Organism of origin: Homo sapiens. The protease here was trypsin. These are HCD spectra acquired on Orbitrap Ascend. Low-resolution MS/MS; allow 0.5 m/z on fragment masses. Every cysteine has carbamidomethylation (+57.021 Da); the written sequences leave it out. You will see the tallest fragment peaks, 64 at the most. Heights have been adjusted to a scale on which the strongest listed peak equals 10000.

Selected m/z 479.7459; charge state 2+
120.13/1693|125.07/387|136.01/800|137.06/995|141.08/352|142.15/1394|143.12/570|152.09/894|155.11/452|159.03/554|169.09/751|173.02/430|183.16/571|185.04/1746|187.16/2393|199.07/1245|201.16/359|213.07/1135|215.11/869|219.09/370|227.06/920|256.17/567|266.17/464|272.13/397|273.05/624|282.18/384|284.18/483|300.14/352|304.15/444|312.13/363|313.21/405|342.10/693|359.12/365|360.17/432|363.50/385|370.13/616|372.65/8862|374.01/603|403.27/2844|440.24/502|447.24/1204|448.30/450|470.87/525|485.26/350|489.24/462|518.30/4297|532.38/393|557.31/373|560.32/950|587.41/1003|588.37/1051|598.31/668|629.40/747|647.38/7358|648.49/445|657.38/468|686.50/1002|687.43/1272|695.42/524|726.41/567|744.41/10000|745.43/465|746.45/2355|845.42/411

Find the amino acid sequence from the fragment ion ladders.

The precursor, m/z 479.7459 with charge state 2+, has neutral mass 957.477 Da.

y series | from C-terminus | start H2O + H+ (19.018):
y? 185.04: +166.02 = a gap of unknown composition
y? 256.17: +71.13 = A
y? 403.27: +147.10 = F
y? 518.30: +115.03 = D
y? 647.38: +129.08 = E
y? 744.41: +97.03 = P
y? 845.42: +101.01 = T
Last y ion to MH+: 113.06 = L/I

b ladder, read from the N-terminal end, beginning with a proton (1.007):
b2 215.11: +214.10 = a mass that would fit D + V, or L/I + T
b3 312.13: +97.02 = P

What the steps support is LTPEDFA(166.02 Da); they leave the rest open. Any L could be I.

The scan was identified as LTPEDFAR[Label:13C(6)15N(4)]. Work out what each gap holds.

- R[Label:13C(6)15N(4)]: calculated 166.109, observed 166.02
The peptide's calculated mass is 957.480 Da.

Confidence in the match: 99%
Fragment ions: 185.04 -> y1, 256.17 -> y2, 403.27 -> y3, 518.30 -> y4, 647.38 -> y5, 744.41 -> y6, 372.65 -> y6^2+, 845.42 -> y7, 215.11 -> b2, 312.13 -> b3, 629.40 -> y5-H2O, 726.41 -> y6-H2O, 187.16 -> a2, 284.18 -> a3, 746.45 -> a7, 120.13 -> F immonium, 648.49 -> y5 M+1, 745.43 -> y6 M+1